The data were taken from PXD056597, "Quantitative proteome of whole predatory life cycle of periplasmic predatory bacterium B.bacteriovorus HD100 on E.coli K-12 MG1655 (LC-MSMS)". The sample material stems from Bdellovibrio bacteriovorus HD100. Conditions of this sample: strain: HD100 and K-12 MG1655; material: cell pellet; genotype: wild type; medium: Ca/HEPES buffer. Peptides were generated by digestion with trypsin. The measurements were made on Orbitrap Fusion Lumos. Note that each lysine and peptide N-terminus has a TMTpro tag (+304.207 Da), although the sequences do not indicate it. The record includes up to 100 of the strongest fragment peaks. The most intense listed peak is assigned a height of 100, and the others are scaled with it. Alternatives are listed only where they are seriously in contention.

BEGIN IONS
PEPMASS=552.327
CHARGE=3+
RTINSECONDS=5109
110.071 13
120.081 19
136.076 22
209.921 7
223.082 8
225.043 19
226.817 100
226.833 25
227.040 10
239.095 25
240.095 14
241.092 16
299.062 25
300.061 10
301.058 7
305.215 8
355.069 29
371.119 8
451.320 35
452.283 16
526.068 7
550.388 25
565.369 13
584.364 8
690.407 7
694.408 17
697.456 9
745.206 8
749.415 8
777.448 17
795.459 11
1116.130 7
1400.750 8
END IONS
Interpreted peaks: 120.081 F immonium | 136.076 Y immonium | 305.215 intact tag | 451.320 y1 | 452.283 b1 | 550.388 y2 | 565.369 b2 | 694.408 b3 | 697.456 y3 | 777.448 b4-H2O | 795.459 b4
Best candidate: FIETYFVK (0.99)
Modified residues: only the fixed ones
Chemical formula: C69[13C]14H125N11[15N]4O19
Monoisotopic mass: 1653.9627 Da
Explained intensity: 34%
Backbone bonds with an ion: 7 of 7
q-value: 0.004
Protein: Putative glycosyl transferase (Bd1739, Q6MM99)
Protein's organism: Bdellovibrio bacteriovorus
Observed mass: 1653.959 Da
Residues whose order the peaks leave open: none